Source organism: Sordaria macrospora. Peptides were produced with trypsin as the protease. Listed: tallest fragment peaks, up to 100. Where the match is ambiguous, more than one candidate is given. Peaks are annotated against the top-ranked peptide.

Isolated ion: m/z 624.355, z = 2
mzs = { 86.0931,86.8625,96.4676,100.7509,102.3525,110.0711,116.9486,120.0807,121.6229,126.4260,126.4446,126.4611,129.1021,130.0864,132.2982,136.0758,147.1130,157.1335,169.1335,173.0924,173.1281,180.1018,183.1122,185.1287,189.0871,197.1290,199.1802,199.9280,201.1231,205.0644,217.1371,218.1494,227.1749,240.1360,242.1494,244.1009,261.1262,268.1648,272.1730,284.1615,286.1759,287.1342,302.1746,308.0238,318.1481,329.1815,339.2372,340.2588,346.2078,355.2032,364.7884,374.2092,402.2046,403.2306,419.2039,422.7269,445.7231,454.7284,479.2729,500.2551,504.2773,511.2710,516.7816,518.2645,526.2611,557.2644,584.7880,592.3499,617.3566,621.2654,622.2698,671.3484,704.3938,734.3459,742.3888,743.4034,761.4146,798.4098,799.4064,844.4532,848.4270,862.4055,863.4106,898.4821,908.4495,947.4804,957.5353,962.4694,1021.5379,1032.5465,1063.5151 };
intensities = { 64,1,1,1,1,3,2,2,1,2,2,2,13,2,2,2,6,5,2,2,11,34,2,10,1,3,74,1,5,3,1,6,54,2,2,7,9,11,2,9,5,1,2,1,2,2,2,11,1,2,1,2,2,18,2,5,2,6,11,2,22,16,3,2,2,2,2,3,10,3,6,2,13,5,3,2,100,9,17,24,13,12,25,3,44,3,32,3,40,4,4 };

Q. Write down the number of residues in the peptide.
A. It contains 12 residues.

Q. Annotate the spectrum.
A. 129.1021 is y1-H2O, 130.0864 is y1-NH3, 147.1130 is y1, 199.1802 is a2, 201.1231 is y2-NH3, 205.0644 is internal-M(+15.99)G, 218.1494 is y2, 227.1749 is b2, 261.1262 is internal-LM(+15.99), 287.1342 is internal-TGQ, 318.1481 is internal-LM(+15.99)G, 329.1815 is y3-NH3, 340.2588 is b3, 346.2078 is y3, 374.2092 is internal-ILM(+15.99), 403.2306 is y4, 422.7269 is y9-CH4SO²⁺, 445.7231 is y9-H2O²⁺, 454.7284 is y9²⁺, 479.2729 is y10-CH4SO²⁺, 504.2773 is y5, 511.2710 is y10²⁺, 617.3566 is y6, 704.3938 is y7, 743.4034 is y8-H2O, 761.4146 is y8, 844.4532 is y9-CH4SO, 908.4495 is y9, 957.5353 is y10-CH4SO, 1021.5379 is y10

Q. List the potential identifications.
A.
- LILM(+15.99)GSITGQAK, near certain
Apparently also in the isolation window: IATVGALSDM(+15.99)PR/2 at m/z 623.82, with 185.1287 is b2, 272.1730 is y2, 286.1759 is b3, 419.2039 is y3, 621.2654 is y5, 734.3459 is y6, 862.4055 is y8